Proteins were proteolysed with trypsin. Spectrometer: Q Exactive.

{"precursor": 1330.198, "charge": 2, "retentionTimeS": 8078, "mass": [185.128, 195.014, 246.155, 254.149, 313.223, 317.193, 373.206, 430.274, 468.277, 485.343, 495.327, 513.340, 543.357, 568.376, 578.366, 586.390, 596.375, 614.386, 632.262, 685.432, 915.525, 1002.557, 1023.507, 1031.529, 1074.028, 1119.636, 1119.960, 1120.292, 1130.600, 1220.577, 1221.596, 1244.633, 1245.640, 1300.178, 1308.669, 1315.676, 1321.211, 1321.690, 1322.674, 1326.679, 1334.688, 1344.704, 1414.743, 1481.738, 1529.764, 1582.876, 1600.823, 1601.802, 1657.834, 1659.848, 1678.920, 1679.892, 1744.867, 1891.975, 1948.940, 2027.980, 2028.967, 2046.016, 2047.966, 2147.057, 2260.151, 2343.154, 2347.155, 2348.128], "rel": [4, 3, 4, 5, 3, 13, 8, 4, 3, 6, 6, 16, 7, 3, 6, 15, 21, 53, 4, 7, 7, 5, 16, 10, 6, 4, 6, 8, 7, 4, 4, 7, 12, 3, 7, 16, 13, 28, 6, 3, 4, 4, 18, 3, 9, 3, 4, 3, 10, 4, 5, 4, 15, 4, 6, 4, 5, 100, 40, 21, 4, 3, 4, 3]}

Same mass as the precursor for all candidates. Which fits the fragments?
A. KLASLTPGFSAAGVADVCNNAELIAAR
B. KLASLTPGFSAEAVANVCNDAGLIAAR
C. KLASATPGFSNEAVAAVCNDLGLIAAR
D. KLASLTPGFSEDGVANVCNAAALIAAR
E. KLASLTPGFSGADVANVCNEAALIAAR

KLASLTPGFSGADVANVCNEAALIAAR (E). The number of matched b and y ions is 18 for A, 18 for B, 7 for C, 19 for D and 28 for E.

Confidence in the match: secure
Matched peaks:
m/z 2046.016: b21
m/z 614.386: b6
m/z 1321.690: p-NH3 2+
m/z 2147.057: y22
m/z 596.375: b6-H2O
m/z 1414.743: y14
m/z 1023.507: b21 2+
m/z 1315.676: y13
m/z 513.340: b5
m/z 586.390: a6
m/z 1744.867: y18
m/z 317.193: y3
m/z 1321.211: p-H2O 2+
m/z 1245.640: b13
m/z 1031.529: y10
m/z 1657.834: y17
m/z 1529.764: y15
m/z 373.206: internal-ASLT
m/z 543.357: y5
m/z 1130.600: b12
m/z 685.432: y7
m/z 915.525: b9
m/z 1244.633: y12
m/z 1948.940: y20
m/z 495.327: b5-H2O
m/z 1074.028: y22 2+
m/z 485.343: a5
m/z 2028.967: b21-NH3
m/z 1002.557: b10
m/z 2347.155: y24
m/z 1600.823: y16
m/z 246.155: y2
m/z 430.274: y4
m/z 185.128: internal-LA
m/z 2260.151: y23
m/z 2027.980: b21-H2O
m/z 1344.704: b14
m/z 313.223: b3
m/z 1326.679: b14-H2O